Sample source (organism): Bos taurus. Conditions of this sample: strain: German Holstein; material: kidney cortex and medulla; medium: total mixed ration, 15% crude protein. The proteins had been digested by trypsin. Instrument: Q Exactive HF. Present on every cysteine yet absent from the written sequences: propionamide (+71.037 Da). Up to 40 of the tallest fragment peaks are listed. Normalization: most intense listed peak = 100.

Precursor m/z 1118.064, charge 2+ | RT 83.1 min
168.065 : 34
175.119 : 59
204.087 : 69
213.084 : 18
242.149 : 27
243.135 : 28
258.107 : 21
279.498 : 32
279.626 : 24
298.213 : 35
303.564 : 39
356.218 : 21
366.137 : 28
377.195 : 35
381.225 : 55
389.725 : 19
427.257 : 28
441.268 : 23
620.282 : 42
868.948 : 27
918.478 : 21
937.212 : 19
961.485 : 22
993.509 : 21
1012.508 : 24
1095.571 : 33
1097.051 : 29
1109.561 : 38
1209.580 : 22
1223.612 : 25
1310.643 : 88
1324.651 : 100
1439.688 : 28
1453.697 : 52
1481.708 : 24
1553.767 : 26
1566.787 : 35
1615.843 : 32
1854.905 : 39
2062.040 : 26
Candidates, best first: {"(-17.03)-QLRPLYEEYVVLENEMAR": "90%"}
Molecular formula: C100H155N25O31S | Calculated monoisotopic mass: 2234.1042 Da | Intensity explained: 31% | Cleavages seen: 7 of 17 | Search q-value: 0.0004 | From protein: Angiotensin-converting enzyme 2 (ACE2, Q58DD0) | Residues: 174-191 | Species: Bos taurus | Precursor neutral mass: 2234.113 Da | Stretches of unproven order: Q1-R3, P4-Y6, Y9-V10, V11-E13, N14-E15, M16-A17
Explained peaks: 175.12 y1+, 377.20 y3+, 620.28 y5+, 961.49 y8+, 1223.61 y10+, 1481.71 y12+, 1854.91 y15+, 381.23 b3+, 1012.51 b8+, 1615.84 b13+, 1109.56 precursor-NH3++, 441.27 internal-VVLE